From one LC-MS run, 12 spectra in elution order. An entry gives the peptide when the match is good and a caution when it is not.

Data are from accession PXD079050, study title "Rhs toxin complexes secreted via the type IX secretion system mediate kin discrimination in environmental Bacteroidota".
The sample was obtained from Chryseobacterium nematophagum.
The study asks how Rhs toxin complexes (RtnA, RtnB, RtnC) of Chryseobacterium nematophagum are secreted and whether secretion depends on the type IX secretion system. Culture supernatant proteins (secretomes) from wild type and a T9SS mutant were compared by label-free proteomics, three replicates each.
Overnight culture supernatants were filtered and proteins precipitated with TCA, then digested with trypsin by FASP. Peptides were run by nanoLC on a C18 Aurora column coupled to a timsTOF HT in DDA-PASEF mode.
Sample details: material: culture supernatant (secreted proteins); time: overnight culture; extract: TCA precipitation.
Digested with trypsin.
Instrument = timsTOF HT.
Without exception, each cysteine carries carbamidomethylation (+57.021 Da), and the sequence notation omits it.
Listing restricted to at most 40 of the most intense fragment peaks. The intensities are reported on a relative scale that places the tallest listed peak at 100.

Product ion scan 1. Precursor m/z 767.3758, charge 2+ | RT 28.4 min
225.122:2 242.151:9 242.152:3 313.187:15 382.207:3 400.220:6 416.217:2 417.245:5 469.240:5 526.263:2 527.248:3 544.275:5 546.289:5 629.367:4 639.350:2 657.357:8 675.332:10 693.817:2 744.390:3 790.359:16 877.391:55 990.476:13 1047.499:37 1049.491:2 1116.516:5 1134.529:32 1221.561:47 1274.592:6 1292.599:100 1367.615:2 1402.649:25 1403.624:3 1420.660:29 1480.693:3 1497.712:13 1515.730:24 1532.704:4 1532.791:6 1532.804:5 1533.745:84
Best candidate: IQASSGLSDEEIER
Chance of being right: 99%
PTMs: none
Intensity explained: 89%
Cleavages seen: 11 of 13
Explained peaks:
225.122 → b(2)-NH3
242.151 → b(2)
313.187 → b(3)
382.207 → b(4)-H2O
400.220 → b(4)
417.245 → y(3)
469.240 → b(5)-H2O
526.263 → b(6)-H2O
527.248 → b(6)-NH3
544.275 → b(6)
546.289 → y(4)
629.367 → a(7)
639.350 → b(7)-H2O
657.357 → b(7)
675.332 → y(5)
744.390 → b(8)
790.359 → y(6)
877.391 → y(7)
990.476 → y(8)
1047.499 → y(9)
1116.516 → y(10)-H2O
1134.529 → y(10)
1221.561 → y(11)
1274.592 → y(12)-H2O
1292.599 → y(12)
1402.649 → y(13)-H2O
1403.624 → y(13)-NH3
1420.660 → y(13)
1533.745 → precursor

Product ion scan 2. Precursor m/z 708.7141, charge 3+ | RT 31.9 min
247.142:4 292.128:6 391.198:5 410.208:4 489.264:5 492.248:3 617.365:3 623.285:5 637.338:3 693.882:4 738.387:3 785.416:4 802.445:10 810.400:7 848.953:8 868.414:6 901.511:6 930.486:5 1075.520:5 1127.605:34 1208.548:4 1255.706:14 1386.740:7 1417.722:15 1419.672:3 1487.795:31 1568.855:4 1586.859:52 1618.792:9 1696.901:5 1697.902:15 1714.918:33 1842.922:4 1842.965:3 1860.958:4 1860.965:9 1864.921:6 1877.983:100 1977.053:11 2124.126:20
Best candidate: FVYQVTMKPEVANKNDIK
Chance of being right: 99%
PTMs: none
Intensity explained: 85%
Cleavages seen: 13 of 17
Explained peaks:
247.142 → b(2)
292.128 → internal YQ
391.198 → internal VYQ
410.208 → b(3)
489.264 → y(4)
492.248 → internal YQVT
617.365 → y(5)
637.338 → b(5)
693.882 → y(12)²⁺
738.387 → b(6)
785.416 → y(7)-NH3
802.445 → y(7)
848.953 → y(15)-H2O²⁺
901.511 → y(8)
930.486 → y(16)-H2O²⁺
1127.605 → y(10)
1255.706 → y(11)
1386.740 → y(12)
1487.795 → y(13)
1568.855 → y(14)-H2O
1586.859 → y(14)
1696.901 → y(15)-H2O
1697.902 → y(15)-NH3
1714.918 → y(15)
1860.958 → y(16)-NH3
1864.921 → b(16)
1877.983 → y(16)
1977.053 → y(17)
2124.126 → precursor

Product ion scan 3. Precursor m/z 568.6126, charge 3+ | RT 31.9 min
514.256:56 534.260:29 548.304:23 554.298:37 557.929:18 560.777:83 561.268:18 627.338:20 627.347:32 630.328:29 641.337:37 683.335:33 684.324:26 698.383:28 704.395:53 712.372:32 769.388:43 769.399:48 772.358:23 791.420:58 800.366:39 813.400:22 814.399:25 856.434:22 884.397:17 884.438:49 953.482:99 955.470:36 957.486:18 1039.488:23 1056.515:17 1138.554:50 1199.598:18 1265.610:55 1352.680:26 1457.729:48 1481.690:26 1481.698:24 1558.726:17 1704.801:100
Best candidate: SQM(ox)LTATAGEAIMAHR
Chance of being right: 90%
PTMs: oxidation on M3
Intensity explained: 16%
Cleavages seen: 6 of 15
Explained peaks:
514.256 → y(4)
627.338 → y(5)
698.383 → y(6)
884.438 → y(8)
955.470 → y(9)
1039.488 → y(10)-NH3
1056.515 → y(10)

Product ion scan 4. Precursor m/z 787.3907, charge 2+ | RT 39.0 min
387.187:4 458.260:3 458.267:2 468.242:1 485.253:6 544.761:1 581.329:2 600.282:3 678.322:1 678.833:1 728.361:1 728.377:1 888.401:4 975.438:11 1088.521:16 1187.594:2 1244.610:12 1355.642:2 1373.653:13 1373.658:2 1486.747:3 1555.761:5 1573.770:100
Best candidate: SLEGVLSCKDFYR
Chance of being right: 99%
PTMs: only the fixed ones
Intensity explained: 93%
Cleavages seen: 10 of 12
Explained peaks:
387.187 → b(4)
468.242 → b(5)-H2O
485.253 → y(3)
544.761 → y(8)²⁺
581.329 → b(6)-H2O
600.282 → y(4)
678.322 → y(11)-H2O²⁺
728.377 → y(5)
888.401 → y(6)
975.438 → y(7)
1088.521 → y(8)
1187.594 → y(9)
1244.610 → y(10)
1355.642 → y(11)-H2O
1373.653 → y(11)
1486.747 → y(12)
1573.770 → precursor

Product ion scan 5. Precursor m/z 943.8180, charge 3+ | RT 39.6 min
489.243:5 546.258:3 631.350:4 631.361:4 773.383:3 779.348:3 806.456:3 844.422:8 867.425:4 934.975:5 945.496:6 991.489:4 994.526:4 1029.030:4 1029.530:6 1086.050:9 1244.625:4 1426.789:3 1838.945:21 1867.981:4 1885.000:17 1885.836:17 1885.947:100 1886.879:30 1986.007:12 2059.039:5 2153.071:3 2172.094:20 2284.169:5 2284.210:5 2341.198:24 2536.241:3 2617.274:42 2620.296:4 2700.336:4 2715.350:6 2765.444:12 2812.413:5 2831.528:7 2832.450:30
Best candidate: LVEM(ox)GINAFPADEYKITDTTESIKK
Chance of being right: 90%
PTMs: oxidation on M4
Intensity explained: 35%
Cleavages seen: 10 of 24
Explained peaks:
489.243 → b(4)
546.258 → b(5)
773.383 → b(7)
806.456 → y(7)
844.422 → b(8)
991.489 → b(9)
1029.030 → y(18)²⁺
1029.530 → y(18)²⁺ isotope
1086.050 → y(19)²⁺
1244.625 → y(22)²⁺
1426.789 → y(12)
1838.945 → y(16)
1986.007 → y(17)
2153.071 → y(19)-H2O
2284.169 → y(20)
2341.198 → y(21)
2617.274 → y(23)

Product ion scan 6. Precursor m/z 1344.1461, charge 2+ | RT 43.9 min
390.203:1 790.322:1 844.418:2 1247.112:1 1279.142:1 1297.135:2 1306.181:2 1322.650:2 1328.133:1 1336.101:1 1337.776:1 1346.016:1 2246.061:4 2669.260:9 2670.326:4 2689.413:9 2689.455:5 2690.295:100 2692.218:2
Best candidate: NIVDSNYLYYHLNFSPDNKNEK
Chance of being right: 60%
Explained peaks:
390.203 → y(3)
844.418 → y(7)
2246.061 → y(18)

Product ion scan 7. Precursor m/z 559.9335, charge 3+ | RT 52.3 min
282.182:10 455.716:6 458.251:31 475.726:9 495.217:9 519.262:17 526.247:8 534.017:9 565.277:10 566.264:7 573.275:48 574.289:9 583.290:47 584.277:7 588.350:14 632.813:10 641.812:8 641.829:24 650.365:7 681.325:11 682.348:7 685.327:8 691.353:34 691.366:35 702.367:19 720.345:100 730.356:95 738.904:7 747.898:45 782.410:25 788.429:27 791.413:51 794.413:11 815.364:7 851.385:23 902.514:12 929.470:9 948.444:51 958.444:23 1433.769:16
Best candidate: KYQYFPMFDWPR
Chance of being right: 99%
PTMs: none
Intensity explained: 48%
Cleavages seen: 6 of 11
Explained peaks:
458.251 → y(3)
565.277 → b(4)-H2O
566.264 → b(4)-NH3
573.275 → y(4)
583.290 → b(4)
720.345 → y(5)
730.356 → b(5)
851.385 → y(6)
948.444 → y(7)
958.444 → b(7)

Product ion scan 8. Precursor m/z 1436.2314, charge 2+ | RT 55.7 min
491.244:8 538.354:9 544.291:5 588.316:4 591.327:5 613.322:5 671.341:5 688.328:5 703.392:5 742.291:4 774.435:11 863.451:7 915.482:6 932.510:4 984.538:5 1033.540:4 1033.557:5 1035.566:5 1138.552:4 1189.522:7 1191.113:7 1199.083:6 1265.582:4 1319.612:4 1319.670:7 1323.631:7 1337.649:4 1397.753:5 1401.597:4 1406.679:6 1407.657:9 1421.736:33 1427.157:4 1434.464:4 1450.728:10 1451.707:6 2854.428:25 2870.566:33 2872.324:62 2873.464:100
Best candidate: LLTESSGLNSGFMIPQYTSAALVTENK
Chance of being right: 90%
PTMs: none
Intensity explained: 23%
Cleavages seen: 9 of 26
Explained peaks:
491.244 → y(4)
544.291 → b(5)
613.322 → b(6)-H2O
703.392 → y(6)
774.435 → y(7)
915.482 → b(9)
932.510 → y(9)
1033.557 → y(10)
1199.083 → y(23)-H2O²⁺
1319.612 → b(13)-H2O
1337.649 → b(13)
1421.736 → y(13)
1450.728 → b(14)

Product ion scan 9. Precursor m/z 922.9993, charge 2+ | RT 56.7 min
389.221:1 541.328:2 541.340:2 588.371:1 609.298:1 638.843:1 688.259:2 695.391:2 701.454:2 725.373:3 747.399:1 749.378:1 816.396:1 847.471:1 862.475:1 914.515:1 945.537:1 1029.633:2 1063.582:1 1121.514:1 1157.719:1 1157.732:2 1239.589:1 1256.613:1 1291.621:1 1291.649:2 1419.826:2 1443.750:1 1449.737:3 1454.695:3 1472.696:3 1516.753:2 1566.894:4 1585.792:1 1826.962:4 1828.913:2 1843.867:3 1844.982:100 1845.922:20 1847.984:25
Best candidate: YDFFDKNTILNTIIK
Chance of being right: 90%
PTMs: none
Intensity explained: 59%
Cleavages seen: 8 of 14
Explained peaks:
588.371 → y(5)
688.259 → b(5)
701.454 → y(6)
1029.633 → y(9)
1157.732 → y(10)
1239.589 → b(10)-H2O
1419.826 → y(12)
1454.695 → b(12)-H2O
1472.696 → b(12)
1566.894 → y(13)
1585.792 → b(13)
1844.982 → precursor

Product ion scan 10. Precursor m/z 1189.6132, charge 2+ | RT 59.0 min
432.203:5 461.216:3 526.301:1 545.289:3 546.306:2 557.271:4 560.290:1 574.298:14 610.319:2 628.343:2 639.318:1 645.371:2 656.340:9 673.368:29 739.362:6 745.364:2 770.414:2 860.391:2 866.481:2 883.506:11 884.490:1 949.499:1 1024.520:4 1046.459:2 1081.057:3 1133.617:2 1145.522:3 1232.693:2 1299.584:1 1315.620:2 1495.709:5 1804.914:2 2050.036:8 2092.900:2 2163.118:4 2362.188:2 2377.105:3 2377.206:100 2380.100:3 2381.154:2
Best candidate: FANQIVPIPVEYNFLDENQK
Chance of being right: 90%
PTMs: none
Intensity explained: 34%
Cleavages seen: 6 of 19
Explained peaks:
461.216 → b(4)
546.306 → a(5)
557.271 → b(5)-NH3
574.298 → b(5)
645.371 → a(6)
656.340 → b(6)-NH3
673.368 → b(6)
770.414 → b(7)
866.481 → b(8)-NH3
883.506 → b(8)
1299.584 → y(10)
1495.709 → y(12)
1804.914 → y(15)

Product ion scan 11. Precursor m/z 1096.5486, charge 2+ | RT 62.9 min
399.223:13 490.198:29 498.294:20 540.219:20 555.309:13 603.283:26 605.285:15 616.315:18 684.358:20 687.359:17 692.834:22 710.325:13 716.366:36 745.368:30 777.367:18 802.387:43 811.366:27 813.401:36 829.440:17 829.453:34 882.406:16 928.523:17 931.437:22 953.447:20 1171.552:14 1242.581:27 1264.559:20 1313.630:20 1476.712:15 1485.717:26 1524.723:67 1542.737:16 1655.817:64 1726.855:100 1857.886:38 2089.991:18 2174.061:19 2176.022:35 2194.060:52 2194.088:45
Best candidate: M(ox)ADGVLLLVDAFEGPM(ox)PQTR
Chance of being right: 90%
PTMs: oxidation on M1 and oxidation on M16
Intensity explained: 25%
Cleavages seen: 8 of 19
Explained peaks:
399.223 → internal LVDA
490.198 → b(5)
603.283 → b(6)
716.366 → b(7)
745.368 → y(6)
802.387 → y(7)
829.453 → b(8)
928.523 → b(9)
931.437 → y(8)
1264.559 → y(11)
1476.712 → y(13)

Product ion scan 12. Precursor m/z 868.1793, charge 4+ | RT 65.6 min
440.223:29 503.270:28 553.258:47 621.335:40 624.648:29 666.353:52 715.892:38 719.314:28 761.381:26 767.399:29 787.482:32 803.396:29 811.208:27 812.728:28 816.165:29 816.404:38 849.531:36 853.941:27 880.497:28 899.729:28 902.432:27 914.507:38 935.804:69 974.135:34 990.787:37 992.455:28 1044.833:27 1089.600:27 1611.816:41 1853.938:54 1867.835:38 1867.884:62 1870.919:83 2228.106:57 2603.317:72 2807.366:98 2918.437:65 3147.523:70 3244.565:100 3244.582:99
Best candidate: (pyro)-QVLDNLTMEKSDLEM(ox)QYETLQEELMALKK
Chance of being right: 30%
Not ruled out: (pyro)-QVLDNLTM(ox)EKSDLEMQYETLQEELMALKK, probability 20%; (pyro)-QVLDNLTMEKSDLEMQYETLQEELM(ox)ALKK, probability 5%
Too few site-determining ions to place the modification firmly.
Explained peaks (best match):
553.258 → b(5)
666.353 → b(6)
767.399 → b(7)
853.941 → y(14)-NH3²⁺
1089.600 → y(9)
1853.938 → y(15)-NH3
1870.919 → y(15)
2228.106 → y(18)